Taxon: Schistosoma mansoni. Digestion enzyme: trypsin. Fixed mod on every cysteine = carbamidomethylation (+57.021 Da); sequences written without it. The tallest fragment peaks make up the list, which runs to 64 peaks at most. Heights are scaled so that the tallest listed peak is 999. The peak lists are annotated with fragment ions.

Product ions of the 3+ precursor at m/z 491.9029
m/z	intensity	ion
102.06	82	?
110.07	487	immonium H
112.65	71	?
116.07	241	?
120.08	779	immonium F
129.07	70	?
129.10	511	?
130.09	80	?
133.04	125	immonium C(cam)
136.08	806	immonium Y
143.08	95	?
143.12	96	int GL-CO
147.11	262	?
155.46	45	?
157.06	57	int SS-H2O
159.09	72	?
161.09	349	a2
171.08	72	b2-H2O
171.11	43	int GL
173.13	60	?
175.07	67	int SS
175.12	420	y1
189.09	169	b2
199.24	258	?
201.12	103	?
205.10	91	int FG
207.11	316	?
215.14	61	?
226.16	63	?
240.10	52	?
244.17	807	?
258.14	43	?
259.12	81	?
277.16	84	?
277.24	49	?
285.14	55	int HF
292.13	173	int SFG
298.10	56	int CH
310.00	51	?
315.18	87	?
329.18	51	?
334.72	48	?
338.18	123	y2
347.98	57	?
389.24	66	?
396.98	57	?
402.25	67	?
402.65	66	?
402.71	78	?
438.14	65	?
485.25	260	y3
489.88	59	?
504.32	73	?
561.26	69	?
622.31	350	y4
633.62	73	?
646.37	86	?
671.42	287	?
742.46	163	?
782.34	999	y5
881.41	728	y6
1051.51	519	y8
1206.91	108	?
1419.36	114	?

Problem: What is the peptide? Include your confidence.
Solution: TSSFGLVCHFYR - 0.99

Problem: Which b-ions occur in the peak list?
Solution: b2.